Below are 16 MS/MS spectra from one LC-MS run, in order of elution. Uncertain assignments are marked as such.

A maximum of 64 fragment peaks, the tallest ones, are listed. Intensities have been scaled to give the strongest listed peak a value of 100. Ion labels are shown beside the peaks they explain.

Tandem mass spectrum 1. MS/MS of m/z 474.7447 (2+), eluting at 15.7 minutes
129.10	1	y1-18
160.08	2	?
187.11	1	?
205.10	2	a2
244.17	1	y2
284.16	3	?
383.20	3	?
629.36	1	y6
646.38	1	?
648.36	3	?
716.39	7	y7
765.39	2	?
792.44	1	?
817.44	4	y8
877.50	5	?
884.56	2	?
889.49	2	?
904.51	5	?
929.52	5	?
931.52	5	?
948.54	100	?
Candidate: MTSGTVQPK
Estimated confidence: 90%
Taxon: Homo sapiens | Residues the ladder does not order: G4-Q7, P8-K9

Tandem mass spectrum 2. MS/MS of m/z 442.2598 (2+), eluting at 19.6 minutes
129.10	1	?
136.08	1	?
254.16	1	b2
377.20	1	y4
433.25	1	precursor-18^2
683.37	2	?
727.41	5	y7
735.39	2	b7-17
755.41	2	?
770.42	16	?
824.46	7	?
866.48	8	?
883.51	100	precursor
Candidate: RPRPSTGL
Estimated confidence: 90%
Taxon: Homo sapiens | Residues the ladder does not order: R3-P4, S5-L8

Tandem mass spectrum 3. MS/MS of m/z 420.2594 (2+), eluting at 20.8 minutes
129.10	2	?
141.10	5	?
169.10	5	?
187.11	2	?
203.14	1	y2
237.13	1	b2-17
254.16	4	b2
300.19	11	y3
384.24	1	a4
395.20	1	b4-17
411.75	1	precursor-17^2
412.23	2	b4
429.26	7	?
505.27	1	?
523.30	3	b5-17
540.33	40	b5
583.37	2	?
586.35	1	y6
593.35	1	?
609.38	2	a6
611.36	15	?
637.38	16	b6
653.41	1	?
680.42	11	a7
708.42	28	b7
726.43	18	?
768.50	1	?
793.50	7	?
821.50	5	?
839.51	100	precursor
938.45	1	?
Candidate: PRSAKPAL
Estimated confidence: 99%
Taxon: Homo sapiens | Residues the ladder does not order: P1-R2, S3-A4

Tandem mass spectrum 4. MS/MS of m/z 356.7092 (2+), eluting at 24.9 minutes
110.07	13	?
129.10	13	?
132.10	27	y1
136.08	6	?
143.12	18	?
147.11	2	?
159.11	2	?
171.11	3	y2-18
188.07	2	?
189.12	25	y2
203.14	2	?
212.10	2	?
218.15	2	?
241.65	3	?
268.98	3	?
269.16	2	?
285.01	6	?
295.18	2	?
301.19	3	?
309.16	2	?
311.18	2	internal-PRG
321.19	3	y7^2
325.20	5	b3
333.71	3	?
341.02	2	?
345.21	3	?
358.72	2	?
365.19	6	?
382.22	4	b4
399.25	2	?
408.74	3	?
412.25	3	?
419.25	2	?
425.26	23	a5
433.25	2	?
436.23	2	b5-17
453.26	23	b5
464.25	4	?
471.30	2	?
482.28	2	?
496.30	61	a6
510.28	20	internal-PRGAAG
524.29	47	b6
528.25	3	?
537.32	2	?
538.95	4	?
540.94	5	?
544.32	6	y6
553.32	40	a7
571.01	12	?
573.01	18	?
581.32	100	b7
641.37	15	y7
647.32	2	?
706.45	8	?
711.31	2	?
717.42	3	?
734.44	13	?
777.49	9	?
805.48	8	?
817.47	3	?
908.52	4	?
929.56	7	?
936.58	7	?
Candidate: APRGAAGL
Estimated confidence: 98%
Taxon: Homo sapiens | Residues the ladder does not order: none

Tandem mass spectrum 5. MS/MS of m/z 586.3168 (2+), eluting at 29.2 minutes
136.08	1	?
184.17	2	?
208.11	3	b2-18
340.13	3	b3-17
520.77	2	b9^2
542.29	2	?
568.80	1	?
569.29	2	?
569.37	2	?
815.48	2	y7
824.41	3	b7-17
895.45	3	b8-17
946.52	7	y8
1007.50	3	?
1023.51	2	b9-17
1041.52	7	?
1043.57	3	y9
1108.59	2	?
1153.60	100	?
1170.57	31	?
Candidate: QPMAERKAQL
Estimated confidence: 90%
Taxon: Homo sapiens | Residues the ladder does not order: A4-Q9

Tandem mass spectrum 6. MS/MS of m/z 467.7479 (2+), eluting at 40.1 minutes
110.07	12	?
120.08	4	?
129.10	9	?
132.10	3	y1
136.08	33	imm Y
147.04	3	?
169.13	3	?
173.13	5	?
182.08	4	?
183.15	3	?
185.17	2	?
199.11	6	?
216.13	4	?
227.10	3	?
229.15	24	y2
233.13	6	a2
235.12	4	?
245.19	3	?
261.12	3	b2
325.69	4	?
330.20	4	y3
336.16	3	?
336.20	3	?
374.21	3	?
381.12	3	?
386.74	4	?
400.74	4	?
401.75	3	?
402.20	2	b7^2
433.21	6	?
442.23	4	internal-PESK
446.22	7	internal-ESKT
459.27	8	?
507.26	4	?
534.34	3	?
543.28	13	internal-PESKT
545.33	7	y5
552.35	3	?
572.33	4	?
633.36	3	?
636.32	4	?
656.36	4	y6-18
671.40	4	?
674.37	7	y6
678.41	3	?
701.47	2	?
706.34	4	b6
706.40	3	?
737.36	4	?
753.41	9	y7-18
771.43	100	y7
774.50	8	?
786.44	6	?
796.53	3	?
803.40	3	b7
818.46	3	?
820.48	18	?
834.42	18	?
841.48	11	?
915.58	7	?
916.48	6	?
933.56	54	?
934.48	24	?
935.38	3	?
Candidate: YPESKTPL
Estimated confidence: 99%
Taxon: Homo sapiens | Residues the ladder does not order: S4-K5

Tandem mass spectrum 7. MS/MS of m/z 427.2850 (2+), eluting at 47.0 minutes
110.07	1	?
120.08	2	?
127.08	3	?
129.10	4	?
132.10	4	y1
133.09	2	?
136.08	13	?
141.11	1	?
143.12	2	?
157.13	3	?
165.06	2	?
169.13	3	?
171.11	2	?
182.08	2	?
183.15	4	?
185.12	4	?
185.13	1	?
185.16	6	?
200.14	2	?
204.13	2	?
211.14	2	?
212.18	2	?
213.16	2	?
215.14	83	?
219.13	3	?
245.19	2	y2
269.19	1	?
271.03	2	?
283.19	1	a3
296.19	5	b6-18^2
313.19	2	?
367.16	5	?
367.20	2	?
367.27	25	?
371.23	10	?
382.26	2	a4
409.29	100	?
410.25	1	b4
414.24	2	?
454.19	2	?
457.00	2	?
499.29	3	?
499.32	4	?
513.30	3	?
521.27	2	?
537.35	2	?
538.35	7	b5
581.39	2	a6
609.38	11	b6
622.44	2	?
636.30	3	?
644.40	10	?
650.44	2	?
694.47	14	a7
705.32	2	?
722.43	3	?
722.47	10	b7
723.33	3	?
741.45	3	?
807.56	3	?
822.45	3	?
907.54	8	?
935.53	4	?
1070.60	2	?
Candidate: RPGVKALL
Estimated confidence: 90%
Residues the ladder does not order: R1-V4

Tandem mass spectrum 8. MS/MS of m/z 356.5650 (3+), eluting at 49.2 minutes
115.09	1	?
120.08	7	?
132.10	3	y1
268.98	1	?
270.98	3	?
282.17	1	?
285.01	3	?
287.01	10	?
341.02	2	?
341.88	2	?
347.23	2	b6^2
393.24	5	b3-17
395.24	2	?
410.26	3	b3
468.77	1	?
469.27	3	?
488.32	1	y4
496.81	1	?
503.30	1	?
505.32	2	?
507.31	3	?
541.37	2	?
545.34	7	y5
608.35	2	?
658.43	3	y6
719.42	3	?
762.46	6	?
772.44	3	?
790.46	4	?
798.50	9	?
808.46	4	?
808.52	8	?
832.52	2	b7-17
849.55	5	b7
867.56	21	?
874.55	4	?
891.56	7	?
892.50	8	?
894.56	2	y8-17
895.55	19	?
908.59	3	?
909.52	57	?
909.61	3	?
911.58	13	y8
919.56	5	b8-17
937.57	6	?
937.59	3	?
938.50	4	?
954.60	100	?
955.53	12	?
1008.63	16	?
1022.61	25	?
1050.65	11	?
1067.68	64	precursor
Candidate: RPRLGLRSL
Estimated confidence: 90%
Taxon: Homo sapiens | Residues the ladder does not order: P2-R3

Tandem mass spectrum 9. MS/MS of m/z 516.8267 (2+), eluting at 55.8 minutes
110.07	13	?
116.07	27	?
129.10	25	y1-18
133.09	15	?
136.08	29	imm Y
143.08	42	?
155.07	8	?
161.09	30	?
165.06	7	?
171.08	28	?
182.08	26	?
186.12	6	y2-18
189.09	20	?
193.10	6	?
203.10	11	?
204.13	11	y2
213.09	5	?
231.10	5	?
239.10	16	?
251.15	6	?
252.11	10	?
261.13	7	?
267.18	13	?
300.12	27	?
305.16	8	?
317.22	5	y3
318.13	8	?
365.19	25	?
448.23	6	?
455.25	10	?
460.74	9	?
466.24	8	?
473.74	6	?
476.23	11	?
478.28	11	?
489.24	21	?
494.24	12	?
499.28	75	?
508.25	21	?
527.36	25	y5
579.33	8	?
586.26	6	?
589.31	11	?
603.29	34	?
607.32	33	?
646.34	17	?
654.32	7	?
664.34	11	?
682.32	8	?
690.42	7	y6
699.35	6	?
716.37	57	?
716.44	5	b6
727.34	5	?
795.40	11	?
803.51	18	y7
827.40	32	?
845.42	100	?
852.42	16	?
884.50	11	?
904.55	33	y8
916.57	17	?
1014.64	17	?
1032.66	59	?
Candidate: KTLYPIIGK
Estimated confidence: 90%
Taxon: Homo sapiens | Residues the ladder does not order: P5-I6, G8-K9
Probably co-isolated: STELNHLGY/2 at m/z 517.25, with y1 182.08, b2 189.09, y2 239.10, b3 318.13, y4 489.24, y5 603.29, b6 682.32, y6 716.37, b7 795.40, y7 845.42, b8 852.42

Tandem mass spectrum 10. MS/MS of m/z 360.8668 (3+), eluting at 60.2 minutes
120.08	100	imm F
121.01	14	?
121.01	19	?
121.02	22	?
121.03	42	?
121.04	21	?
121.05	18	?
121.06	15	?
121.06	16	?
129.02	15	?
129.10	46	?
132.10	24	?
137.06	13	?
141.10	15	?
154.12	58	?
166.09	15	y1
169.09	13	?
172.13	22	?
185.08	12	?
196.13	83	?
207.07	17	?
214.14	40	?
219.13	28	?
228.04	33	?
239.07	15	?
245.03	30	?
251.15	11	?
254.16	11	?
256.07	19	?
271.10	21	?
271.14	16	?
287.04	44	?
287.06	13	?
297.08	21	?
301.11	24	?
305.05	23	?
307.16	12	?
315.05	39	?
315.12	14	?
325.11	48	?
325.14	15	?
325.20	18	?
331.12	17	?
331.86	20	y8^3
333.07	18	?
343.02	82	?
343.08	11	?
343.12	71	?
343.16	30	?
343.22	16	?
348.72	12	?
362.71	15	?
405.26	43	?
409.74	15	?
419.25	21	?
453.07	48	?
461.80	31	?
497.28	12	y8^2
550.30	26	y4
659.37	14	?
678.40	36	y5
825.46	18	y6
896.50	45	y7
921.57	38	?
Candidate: SPAFKVREF
Estimated confidence: 90%
Residues the ladder does not order: V6-E8

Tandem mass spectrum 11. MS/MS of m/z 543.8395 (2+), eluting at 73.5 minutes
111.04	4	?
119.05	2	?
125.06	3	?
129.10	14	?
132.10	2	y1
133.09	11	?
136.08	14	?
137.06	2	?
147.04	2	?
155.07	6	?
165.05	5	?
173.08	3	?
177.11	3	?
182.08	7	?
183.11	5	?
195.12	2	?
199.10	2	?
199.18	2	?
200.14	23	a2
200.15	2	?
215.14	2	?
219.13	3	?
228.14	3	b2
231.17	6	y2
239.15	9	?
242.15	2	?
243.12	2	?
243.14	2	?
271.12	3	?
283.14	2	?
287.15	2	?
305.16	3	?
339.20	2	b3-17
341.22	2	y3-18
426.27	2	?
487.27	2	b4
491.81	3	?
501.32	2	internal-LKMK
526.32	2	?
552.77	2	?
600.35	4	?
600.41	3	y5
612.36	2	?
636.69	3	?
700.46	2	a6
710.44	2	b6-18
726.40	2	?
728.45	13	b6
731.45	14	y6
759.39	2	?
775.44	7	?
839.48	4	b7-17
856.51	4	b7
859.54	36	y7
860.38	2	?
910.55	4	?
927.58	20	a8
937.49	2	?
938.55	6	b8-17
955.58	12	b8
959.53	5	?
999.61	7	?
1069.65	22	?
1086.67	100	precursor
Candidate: NLKMKIQVL
Estimated confidence: 99%
Taxon: Homo sapiens | Residues the ladder does not order: N1-L2, K5-I6

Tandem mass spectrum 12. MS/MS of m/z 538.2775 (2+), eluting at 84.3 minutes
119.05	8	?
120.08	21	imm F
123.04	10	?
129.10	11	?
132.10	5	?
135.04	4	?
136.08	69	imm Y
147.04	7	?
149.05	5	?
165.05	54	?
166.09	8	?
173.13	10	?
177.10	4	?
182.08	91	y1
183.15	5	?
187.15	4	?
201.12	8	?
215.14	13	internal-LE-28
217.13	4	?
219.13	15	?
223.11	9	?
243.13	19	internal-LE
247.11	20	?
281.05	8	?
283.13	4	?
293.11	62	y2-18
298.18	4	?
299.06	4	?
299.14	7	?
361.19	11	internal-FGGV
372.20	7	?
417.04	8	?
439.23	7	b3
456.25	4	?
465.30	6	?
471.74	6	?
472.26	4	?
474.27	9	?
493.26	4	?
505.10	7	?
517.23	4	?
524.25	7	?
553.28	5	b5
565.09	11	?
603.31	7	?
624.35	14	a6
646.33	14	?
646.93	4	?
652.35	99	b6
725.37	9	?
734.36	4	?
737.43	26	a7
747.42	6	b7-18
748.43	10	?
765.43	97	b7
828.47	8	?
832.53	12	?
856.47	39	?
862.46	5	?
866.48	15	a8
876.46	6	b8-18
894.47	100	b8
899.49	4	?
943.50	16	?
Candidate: KYFGGVLEY
Estimated confidence: 99%
Taxon: Homo sapiens | Residues the ladder does not order: K1-F3

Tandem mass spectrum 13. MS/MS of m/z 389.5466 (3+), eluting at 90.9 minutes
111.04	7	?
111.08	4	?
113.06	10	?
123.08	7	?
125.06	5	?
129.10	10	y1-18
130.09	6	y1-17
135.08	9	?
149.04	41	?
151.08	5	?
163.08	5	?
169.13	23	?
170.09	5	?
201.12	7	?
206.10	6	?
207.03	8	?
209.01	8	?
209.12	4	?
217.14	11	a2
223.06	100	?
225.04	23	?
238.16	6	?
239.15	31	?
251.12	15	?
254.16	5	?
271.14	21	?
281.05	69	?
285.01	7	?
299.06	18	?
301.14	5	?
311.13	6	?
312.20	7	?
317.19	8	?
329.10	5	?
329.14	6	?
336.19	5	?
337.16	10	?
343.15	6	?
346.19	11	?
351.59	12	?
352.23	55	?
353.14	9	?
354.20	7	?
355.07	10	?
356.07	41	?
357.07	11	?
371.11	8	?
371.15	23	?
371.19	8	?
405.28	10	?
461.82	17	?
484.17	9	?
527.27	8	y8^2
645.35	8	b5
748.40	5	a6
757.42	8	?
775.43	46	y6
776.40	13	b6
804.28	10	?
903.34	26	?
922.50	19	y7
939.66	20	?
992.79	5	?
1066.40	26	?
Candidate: LMFPRMLMK
Estimated confidence: 90%
Taxon: Homo sapiens | Residues the ladder does not order: P4-R5, L7-K9

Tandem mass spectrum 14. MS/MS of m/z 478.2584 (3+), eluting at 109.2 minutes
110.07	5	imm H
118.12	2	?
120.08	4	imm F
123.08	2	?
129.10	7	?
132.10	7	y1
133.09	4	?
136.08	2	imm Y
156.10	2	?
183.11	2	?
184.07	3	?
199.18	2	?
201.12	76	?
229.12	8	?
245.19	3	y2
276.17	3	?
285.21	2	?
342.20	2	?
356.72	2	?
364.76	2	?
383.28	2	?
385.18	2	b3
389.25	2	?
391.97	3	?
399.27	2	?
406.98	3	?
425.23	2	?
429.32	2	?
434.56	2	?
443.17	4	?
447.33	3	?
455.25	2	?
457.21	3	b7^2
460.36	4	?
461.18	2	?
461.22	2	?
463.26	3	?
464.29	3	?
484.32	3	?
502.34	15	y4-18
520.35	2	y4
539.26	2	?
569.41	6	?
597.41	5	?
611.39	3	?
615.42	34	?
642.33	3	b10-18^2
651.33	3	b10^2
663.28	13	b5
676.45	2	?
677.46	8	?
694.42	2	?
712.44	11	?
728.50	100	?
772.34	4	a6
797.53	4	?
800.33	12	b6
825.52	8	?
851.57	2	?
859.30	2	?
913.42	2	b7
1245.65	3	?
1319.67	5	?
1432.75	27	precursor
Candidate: (+42.01)-ARDYDHLFKLL
Estimated confidence: 90%
Taxon: Homo sapiens | Residues the ladder does not order: A1-D3, Y4-D5, F8-K9

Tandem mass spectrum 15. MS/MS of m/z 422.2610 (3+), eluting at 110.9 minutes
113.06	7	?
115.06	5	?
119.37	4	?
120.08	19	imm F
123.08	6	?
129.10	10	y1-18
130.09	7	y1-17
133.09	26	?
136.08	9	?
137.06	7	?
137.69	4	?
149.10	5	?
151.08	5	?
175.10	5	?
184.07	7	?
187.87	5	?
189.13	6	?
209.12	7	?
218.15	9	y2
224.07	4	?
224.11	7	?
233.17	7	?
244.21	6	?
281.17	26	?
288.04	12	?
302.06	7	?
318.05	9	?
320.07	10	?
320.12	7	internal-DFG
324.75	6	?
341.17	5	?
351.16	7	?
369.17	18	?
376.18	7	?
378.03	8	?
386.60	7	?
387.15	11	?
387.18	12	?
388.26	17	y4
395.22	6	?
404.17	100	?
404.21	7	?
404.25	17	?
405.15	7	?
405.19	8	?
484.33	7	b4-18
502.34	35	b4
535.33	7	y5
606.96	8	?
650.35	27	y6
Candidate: KLFLIDFGLAK
Estimated confidence: 99%
Residues the ladder does not order: K1-L4, G8-L9, A10-K11

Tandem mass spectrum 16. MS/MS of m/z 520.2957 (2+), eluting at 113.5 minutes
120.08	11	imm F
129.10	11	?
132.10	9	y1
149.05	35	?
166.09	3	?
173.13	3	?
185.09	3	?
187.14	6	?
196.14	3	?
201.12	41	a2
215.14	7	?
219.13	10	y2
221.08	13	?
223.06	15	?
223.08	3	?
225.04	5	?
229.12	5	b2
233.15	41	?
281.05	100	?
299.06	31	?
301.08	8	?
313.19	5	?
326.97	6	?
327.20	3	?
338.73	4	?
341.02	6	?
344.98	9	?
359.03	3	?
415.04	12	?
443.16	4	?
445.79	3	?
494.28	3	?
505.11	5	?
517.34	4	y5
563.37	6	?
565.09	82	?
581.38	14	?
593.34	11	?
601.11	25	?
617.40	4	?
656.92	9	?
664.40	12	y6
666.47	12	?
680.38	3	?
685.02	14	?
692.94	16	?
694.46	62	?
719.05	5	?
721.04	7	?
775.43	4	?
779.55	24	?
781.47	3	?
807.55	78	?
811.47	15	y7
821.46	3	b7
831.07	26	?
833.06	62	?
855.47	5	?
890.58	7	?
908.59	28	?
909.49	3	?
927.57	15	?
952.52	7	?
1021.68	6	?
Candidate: DLFFKAVSL
Estimated confidence: 80%
Alternative assignments: VEFFLKGLS, probability 10%
Another sequence also explains some of the peaks.

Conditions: The sample comes from Homo sapiens. Experimental condition: material: primary tumor tissue (colon); clinical group: colorectal adenocarcinoma; extract: HLA class I peptides (W6/32 immunoprecipitation). Protease digestion: not performed. Measured on Orbitrap Ascend.